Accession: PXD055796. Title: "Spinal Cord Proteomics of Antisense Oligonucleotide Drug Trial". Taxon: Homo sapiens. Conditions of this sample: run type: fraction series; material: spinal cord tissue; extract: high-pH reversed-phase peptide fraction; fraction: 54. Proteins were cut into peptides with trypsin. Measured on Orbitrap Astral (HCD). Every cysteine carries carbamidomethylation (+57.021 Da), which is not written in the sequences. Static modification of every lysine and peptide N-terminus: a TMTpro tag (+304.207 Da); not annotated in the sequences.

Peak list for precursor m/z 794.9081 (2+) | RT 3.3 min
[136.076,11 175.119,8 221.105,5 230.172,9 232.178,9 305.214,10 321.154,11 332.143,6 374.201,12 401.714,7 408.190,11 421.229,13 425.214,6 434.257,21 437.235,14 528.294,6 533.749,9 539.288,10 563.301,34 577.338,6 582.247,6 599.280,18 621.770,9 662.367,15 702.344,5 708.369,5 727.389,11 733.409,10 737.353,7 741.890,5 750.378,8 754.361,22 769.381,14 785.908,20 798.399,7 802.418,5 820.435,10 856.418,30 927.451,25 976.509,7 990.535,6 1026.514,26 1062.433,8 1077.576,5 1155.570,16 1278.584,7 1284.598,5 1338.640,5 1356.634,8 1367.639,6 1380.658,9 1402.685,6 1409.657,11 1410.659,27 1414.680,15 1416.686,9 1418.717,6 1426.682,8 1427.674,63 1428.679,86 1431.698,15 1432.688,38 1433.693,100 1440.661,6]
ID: EEVASAVSSSYR (99%)
Modifications: only the fixed ones
Molecular formula: C61[13C]7H110N16[15N]2O25
Calculated mass: 1587.8065 Da
Share of listed intensity explained: 35%
Bonds covered: 9 of 11
From protein: Microtubule-associated protein 6 (MAP6, Q96JE9)
Taxon: Homo sapiens
Neutral mass: 1587.802 Da
Residues the ladder does not order: A6-V7, S10-Y11
Interpreted peaks: 136.076: Y immonium, 175.119: y1, 305.214: intact tag, 321.154: y2-17, 408.190: y3-17, 425.214: y3, 434.257: b1, 563.301: b2, 582.247: y5-17, 599.280: y5, 662.367: b3, 733.409: b4, 769.381: y7, 785.908: parent-18(2+), 802.418: b5-18, 820.435: b5, 856.418: y8, 927.451: y9, 990.535: b7, 1026.514: y10, 1077.576: b8, 1155.570: y11, 1414.680: b11